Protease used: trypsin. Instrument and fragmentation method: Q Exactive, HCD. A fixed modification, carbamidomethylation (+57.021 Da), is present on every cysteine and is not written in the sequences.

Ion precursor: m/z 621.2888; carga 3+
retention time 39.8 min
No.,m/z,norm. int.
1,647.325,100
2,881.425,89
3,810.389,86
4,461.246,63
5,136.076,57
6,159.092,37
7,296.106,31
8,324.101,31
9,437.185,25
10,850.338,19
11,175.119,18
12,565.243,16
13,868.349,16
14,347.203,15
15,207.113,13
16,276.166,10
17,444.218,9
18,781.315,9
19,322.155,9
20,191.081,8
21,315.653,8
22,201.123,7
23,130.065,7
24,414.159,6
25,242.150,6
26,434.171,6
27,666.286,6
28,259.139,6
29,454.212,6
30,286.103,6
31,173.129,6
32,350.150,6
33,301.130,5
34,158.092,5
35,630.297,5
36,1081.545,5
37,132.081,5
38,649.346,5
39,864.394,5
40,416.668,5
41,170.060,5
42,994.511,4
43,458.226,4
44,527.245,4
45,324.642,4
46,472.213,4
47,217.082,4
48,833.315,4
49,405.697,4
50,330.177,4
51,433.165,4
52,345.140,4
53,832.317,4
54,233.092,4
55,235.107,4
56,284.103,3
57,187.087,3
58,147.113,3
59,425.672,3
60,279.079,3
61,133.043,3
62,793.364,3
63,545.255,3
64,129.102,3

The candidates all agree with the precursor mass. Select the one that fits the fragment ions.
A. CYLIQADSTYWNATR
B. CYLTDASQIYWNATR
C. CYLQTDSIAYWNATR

C - CYLQTDSIAYWNATR.

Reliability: firm, 99%
Fragment ions:
647.325,y(5)
881.425,y(7)
810.389,y(6)
461.246,y(4)
136.076,Y immonium
159.092,W immonium
296.106,a(2)
324.101,b(2)
437.185,b(3)
850.338,b(7)-H2O
175.119,y(1)
565.243,b(4)
868.349,b(7)
347.203,y(3)
207.113,internal AY-CO
276.166,y(2)
444.218,y(4)-NH3
781.315,b(6)
322.155,internal YW-CO
315.653,y(5)-NH3++
201.123,internal SI
242.150,internal LQ
666.286,b(5)
259.139,y(2)-NH3
173.129,internal SI-CO
350.150,internal YW
301.130,internal WN
158.092,y(1)-NH3
630.297,y(5)-NH3
1081.545,y(9)
864.394,y(7)-NH3
994.511,y(8)
458.226,internal LQTD
217.082,internal TD
405.697,y(6)++
330.177,y(3)-NH3
345.140,internal QTD
235.107,internal AY
133.043,a(1)
793.364,y(6)-NH3